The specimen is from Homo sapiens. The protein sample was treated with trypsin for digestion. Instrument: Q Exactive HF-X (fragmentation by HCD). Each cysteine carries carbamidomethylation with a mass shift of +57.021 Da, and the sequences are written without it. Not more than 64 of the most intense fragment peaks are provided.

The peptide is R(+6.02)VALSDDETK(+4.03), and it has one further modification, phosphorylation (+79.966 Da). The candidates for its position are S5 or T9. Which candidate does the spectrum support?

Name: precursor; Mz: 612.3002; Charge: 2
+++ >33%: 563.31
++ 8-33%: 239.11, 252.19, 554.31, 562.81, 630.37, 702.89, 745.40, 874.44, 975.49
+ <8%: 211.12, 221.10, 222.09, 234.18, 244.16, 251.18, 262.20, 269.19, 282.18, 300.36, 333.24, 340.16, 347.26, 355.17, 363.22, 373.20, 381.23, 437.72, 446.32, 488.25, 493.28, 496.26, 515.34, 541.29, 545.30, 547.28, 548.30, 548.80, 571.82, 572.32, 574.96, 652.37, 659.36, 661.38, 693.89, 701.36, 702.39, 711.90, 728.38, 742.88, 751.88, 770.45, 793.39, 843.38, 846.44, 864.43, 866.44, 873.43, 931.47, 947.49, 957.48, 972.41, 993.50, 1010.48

S5 fits y2 at 252.19, y3 at 381.23 and y4 at 496.26; the alternative, T9, fails to. The modified site is S5, giving R(+6.02)VALS(+79.97)DDETK(+4.03).

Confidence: very high, 99%
Assignments: {"563.31": "precursor-H3PO4(2+)", "874.44": "b8-H3PO4", "745.40": "b7-H3PO4", "252.19": "y2", "630.37": "b6-H3PO4", "975.49": "b9-H3PO4", "496.26": "y4", "363.22": "y3-H2O", "234.18": "y2-H2O", "381.23": "y3", "446.32": "b4", "515.34": "b5-H3PO4", "373.20": "b7-H3PO4(2+)", "262.20": "b2", "972.41": "b8", "843.38": "b7", "488.25": "b9-H3PO4(2+)", "333.24": "b3", "864.43": "y8-H3PO4", "437.72": "b8-H3PO4(2+)", "793.39": "y7-H3PO4"}